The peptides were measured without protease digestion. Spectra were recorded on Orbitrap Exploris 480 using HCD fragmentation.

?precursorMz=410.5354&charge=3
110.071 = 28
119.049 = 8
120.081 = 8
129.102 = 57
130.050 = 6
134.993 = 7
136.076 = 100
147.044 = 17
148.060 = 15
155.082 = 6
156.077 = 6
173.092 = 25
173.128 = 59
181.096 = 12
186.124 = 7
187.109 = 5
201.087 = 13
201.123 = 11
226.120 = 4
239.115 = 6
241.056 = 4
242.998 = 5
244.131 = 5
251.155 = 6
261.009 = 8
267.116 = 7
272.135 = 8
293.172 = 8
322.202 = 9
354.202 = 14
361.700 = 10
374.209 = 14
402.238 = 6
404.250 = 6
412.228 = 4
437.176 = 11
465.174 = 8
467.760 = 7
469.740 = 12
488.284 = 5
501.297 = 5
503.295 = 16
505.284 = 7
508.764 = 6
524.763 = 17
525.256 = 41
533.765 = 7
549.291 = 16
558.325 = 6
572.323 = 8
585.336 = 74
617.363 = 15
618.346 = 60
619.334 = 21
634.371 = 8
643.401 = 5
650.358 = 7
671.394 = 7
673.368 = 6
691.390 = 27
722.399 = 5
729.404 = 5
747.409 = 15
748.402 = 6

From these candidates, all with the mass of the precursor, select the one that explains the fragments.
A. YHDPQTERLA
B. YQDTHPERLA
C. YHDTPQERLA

B, peptide YQDTHPERLA. The b and y ions that match come to 2 for A, 8 for B and 2 for C.

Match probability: 99%
Peak annotations:
- y4, 488.28
- y5, 585.34
- y5(2+), 293.17
- y6, 722.40
- y6(2+), 361.70
- y7(2+), 412.23
- y8(2+), 469.74
- y9(2+), 533.77
- y9-H2O(2+), 524.76
- y9-NH3(2+), 525.26
- immonium H, 110.07
- immonium Y, 136.08